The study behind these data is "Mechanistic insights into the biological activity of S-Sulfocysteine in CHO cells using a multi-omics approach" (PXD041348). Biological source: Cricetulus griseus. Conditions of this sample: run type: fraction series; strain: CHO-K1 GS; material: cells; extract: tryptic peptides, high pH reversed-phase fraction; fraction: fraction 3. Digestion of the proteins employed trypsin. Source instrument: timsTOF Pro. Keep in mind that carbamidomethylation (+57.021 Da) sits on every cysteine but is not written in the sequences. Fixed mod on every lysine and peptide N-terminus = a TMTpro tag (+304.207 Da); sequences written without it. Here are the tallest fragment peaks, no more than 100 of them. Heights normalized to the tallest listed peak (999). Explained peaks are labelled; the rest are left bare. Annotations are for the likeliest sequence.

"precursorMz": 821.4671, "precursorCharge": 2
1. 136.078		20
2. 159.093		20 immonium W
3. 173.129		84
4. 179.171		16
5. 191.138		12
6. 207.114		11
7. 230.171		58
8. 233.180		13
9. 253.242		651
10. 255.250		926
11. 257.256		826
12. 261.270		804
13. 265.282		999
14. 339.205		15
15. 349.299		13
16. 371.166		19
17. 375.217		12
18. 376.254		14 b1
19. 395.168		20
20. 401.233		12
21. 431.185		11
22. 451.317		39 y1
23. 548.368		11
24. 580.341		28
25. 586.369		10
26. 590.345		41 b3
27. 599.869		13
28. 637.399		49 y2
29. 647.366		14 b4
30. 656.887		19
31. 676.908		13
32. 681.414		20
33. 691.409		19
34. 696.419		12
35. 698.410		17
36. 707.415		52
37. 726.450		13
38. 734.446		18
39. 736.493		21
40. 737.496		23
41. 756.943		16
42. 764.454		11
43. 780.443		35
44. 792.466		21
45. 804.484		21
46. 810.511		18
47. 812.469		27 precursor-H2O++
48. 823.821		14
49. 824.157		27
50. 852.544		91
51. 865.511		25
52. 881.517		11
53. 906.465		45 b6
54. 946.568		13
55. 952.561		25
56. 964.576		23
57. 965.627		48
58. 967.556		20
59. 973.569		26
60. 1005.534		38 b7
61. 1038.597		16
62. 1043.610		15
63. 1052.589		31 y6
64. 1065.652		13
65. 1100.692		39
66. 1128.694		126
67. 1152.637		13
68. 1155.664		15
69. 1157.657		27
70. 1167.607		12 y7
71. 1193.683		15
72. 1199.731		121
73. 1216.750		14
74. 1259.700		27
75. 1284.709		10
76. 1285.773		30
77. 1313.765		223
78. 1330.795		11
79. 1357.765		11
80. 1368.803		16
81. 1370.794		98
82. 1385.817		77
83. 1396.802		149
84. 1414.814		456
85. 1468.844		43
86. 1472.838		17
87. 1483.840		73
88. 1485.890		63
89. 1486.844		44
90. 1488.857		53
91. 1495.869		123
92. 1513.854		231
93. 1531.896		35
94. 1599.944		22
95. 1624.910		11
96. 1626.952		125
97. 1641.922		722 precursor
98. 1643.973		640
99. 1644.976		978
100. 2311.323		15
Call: AVDGMQVWK - 90%
Formula: C62[13C]14H122N14[15N]4O19S | Intensity explained: 10% | From protein: Prenylcysteine oxidase 1 (Pcyox1, G3HXK8) | Protein's organism: Cricetulus griseus | Neutral mass: 1640.920 Da | Order not fixed by the main ion series: M5-Q6